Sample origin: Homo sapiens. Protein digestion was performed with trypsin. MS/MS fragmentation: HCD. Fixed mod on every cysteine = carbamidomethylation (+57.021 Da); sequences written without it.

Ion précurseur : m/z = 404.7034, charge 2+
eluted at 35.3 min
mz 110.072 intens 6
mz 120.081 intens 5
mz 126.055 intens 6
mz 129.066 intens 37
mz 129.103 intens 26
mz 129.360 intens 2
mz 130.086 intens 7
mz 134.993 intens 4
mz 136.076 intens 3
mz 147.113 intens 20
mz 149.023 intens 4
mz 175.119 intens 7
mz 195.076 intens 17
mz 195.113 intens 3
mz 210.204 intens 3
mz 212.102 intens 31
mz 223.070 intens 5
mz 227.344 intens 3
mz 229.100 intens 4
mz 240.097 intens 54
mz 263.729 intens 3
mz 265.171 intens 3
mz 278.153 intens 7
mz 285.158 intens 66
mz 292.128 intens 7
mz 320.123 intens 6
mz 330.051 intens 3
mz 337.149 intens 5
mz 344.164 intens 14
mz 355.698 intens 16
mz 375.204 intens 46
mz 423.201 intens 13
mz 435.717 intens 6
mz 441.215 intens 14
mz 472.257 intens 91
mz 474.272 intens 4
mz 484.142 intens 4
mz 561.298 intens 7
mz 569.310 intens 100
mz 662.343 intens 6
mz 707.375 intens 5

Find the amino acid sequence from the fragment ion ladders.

For the precursor at m/z 404.7034 in charge state 2+, the neutral mass is 807.392 Da.

Beginning at water plus a proton (19.018), read the y ions from the C-terminus:
y1 147.113: +128.095 = K
y2 278.153: +131.040 = M
y3 375.204: +97.051 = P
y4 472.257: +97.053 = P
y5 569.310: +97.053 = P
End of the y ladder to MH+: 239.09 = residues left unassigned

From a start of one proton (1.007), the b ions read from the N-terminal end:
b(n) 240.097: +239.090 = residues left unassigned
b(n) 337.149: +97.052 = P

Partial sequence: <gap 239.090>PPPMK.

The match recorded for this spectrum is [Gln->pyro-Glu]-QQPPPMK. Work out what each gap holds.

- [Gln->pyro-Glu]-QQ: calculated 239.091, observed 239.090
The peptide's calculated mass is 807.395 Da.

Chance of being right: 99%
Fragment assignments: 569.310 = y5 | 472.257 = y4 | 285.158 = y5 2+ | 240.097 = b2 | 375.204 = y3 | 212.102 = a2 | 129.103 = y1-H2O | 147.113 = y1 | 278.153 = y2 | 130.086 = y1-NH3 | 320.123 = b3-NH3 | 337.149 = b3 | 223.070 = b2-NH3 | 229.100 = internal-PM | 195.113 = internal-PP